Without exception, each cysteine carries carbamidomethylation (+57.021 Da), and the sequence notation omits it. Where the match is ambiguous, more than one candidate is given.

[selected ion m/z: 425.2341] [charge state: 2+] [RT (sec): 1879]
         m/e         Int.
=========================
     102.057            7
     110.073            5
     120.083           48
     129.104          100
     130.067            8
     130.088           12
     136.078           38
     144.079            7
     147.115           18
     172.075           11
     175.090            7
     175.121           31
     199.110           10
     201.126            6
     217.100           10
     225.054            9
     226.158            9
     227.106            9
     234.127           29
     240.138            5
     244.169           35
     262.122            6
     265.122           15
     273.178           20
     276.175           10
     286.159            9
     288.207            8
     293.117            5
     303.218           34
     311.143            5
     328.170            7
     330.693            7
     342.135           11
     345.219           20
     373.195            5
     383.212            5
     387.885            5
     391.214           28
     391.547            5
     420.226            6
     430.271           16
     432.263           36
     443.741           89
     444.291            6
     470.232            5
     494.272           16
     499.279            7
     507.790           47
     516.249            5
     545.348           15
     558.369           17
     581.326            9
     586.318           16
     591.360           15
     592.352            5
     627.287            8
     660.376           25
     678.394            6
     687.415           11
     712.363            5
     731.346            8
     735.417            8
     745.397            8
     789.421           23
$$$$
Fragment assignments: y1-H2O 129.104, Imm-F 120.083, y2 244.169, y6-H2O 660.376, y3 345.219, y1 147.115, y5 591.360, y1-NH3 130.088, b2 172.075, y2-H2O 226.158, y7 735.417, y6-H2O 2+ 330.693, a2 144.079, y4 444.291, y6 678.394
Best match: NGSFVTPK
Conf.: 99%
PTMs: none
Calculated monoisotopic mass: 848.4392 Da
Precursor mass error: +17.0 ppm
Share of listed intensity explained: 32%
Cleavages seen: 7 of 7
Precursor neutral mass: 848.454 Da
Residues the ladder does not order: none
Probable co-eluting peptide: NFKPEDIEKR [z=3] - y1 175.121, b2 262.122, y2 303.218, y3 432.263, y4 545.348, b6 731.346, y6 789.421

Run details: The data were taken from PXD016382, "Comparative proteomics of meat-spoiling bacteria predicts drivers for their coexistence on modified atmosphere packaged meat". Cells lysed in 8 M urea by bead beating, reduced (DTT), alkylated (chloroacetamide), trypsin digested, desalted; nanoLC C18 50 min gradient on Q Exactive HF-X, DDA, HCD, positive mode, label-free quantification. Experimental condition: material: bacterial cells; medium: meat simulation medium; time: exponential growth phase. Protein digestion was performed with trypsin. Spectra were recorded on Q Exactive HF-X using HCD fragmentation.